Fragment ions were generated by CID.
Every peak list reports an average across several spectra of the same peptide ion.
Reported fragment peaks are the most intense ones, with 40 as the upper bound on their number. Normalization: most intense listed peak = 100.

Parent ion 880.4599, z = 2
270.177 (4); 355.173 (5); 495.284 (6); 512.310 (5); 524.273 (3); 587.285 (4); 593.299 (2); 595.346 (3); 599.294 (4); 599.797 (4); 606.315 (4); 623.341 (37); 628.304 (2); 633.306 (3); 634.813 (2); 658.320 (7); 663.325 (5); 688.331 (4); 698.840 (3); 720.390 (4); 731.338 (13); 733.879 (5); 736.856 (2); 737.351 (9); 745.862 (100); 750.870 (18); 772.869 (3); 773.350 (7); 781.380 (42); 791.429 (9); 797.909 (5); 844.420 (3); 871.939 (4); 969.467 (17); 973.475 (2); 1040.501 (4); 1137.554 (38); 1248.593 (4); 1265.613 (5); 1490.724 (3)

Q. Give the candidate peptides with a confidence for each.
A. VVAPQQPAPVDAHGVGAF, probability 0.99

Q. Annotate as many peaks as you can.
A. b3 270.177 | b5 495.284 | y6 587.285 | a6 595.346 | b6-NH3 606.315 | b6 623.341 | y13++ 633.306 | y7 658.320 | y14-H2O++ 688.331 | b7 720.390 | b15++ 733.879 | y15-H2O++ 736.856 | y15-NH3++ 737.351 | y15++ 745.862 | y16-NH3++ 772.869 | y8 773.350 | y16++ 781.380 | b8 791.429 | b17++ 797.909 | prec-NH3++ 871.939 | y10 969.467 | y11 1040.501 | y12 1137.554 | y13-NH3 1248.593 | y13 1265.613 | y15 1490.724